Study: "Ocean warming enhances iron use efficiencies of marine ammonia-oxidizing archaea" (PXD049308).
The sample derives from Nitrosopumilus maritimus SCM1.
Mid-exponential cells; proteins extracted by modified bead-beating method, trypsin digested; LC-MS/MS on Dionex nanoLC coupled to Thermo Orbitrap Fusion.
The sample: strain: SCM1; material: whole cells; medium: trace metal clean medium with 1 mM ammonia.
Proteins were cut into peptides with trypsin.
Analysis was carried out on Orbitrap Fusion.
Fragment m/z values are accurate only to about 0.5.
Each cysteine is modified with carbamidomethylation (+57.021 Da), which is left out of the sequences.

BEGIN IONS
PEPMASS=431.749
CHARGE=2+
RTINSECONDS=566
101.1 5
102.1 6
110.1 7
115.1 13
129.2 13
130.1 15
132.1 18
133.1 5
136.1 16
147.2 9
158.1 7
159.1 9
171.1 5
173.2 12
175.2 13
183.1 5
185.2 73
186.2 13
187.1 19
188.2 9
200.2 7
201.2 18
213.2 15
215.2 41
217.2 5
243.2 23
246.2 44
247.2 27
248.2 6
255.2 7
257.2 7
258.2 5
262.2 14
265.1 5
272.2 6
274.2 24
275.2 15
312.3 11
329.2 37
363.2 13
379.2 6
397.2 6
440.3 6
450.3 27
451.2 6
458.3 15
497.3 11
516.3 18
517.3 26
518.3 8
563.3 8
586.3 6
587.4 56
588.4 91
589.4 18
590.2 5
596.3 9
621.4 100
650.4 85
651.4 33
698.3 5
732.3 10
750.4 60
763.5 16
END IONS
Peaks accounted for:
  147.2 y1 +K
  262.2 y2 +D
  363.2 y3 +T
  450.3 y4 +S
  563.3 y5 +I
  650.4 y6 +S
  763.5 y7 +I
  213.2 b2 +VI
  129.2 y1-H2O
  130.1 y1-NH3
  698.3 b7-H2O
  185.2 a2
  272.2 a3
  451.2 y4 M+1
  651.4 y6 M+1
Sequences that fit: {"VISISTDK": "confident"}
Calculated monoisotopic mass: 861.4807 Da
Explained intensity: 27%
Cleavages seen: 7 of 7
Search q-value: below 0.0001
Species: Nitrosopumilus maritimus
Neutral mass: 861.483 Da
Order not fixed by the main ion series: none